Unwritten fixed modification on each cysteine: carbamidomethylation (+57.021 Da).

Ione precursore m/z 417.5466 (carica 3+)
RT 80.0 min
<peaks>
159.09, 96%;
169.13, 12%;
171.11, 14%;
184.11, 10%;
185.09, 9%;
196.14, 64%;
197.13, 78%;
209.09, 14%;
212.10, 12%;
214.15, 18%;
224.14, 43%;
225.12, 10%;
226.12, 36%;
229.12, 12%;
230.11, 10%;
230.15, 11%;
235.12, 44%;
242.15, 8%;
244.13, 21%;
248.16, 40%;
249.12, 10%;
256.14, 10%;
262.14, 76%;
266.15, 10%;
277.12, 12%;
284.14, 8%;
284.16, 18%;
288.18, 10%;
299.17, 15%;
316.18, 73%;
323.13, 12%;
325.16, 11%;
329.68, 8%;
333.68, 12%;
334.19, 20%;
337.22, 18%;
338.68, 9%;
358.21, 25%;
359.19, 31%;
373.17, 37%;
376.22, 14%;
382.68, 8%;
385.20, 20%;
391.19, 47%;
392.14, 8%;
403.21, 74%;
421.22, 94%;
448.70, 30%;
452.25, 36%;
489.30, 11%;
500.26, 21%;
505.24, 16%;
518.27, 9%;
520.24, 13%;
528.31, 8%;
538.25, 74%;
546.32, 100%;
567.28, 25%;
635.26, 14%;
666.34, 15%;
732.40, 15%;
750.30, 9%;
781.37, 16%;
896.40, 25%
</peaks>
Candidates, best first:
  QLLDDKFEDK [almost certain]
PTMs: none
Formula: C55H87N13O20
Calculated mass: 1249.6190 Da
Share of listed intensity explained: 31%
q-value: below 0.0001
Organism: Pseudomonas aeruginosa
Precursor neutral mass: 1249.618 Da
Order not fixed by the main ion series: Q1-L2, F7-E8, D9-K10
Labelled peaks:
262.14	y2
538.25	y4
666.34	y5
333.68	y5²⁺
781.37	y6
896.40	y7
448.70	y7²⁺
505.24	y8²⁺
242.15	b2
244.13	y2-H2O
373.17	y3-H2O
520.24	y4-H2O
325.16	y5-NH3²⁺
382.68	y6-NH3²⁺
224.14	b2-H2O
225.12	b2-NH3
337.22	b3-H2O
452.25	b4-H2O
567.28	b5-H2O
214.15	a2
392.14	FED internal
Further peaks fit a co-eluting peptide: HPVSPWGLQTK, 3+, precursor 417.23. Ions: b2 235.12, y2 248.16, b3 334.19, y3 376.22, b4 421.22, y4 489.30, b5 518.27, y5 546.32, y6 732.40

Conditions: organism=Pseudomonas aeruginosa PAO1. Proteomic study of how zinc availability affects Pseudomonas aeruginosa, comparing cultures grown in M9 minimal medium with or without 14.2 µM added Zn2+. Strain MPAO1 and a cntM knockout unable to make the zinc-complexing metabolite pseudopaline were used, with biological triplicates analysed by both DDA and DIA. Sample conditions: material: cells; medium: M9 minimal medium; time: 16 h (mid-log phase). enzyme=trypsin. Data acquired on Q Exactive.